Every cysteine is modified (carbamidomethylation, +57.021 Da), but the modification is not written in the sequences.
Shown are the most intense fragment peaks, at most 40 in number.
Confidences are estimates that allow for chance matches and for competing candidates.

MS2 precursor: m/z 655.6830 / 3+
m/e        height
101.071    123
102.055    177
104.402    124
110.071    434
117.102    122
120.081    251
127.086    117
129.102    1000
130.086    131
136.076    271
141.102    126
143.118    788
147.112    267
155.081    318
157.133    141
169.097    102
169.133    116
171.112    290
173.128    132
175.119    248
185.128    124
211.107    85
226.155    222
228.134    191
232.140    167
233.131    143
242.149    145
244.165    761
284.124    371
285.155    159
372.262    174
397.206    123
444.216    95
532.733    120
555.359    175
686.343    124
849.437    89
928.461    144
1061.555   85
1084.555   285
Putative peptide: AVPGELAQESHDFLVKPK
Estimated probability: 0.90
Mods: none
Chemical formula: C89H141N23O27
Precursor mass error: -4.9 ppm
Share of listed intensity explained: 57%
Fragment annotation:
| m/z | ion |
|---|---|
| 101.07 | imm. Q |
| 102.06 | imm. E |
| 110.07 | imm. H |
| 120.08 | imm. F |
| 129.10 | y1-H2O |
| 130.09 | y1-NH3 |
| 143.12 | a2 |
| 147.11 | y1 |
| 171.11 | b2 |
| 226.16 | y2-H2O |
| 244.17 | y2 |
| 284.12 | internal PGE |
| 372.26 | y3 |
| 397.21 | internal PGEL |
| 849.44 | y15 2+ |
Likely also present: VQGVELIEPDGR (2+), giving y1 175.12, b2 228.13, y2 232.14, b3 285.16, y4 444.22, y6 686.34, y10 1084.56

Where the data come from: Sample species: Bordetella bronchiseptica. Conditions of this sample: material: cells; medium: Stainer-Scholte medium. The peptides come from proteins digested with trypsin. Recorded on Q Exactive.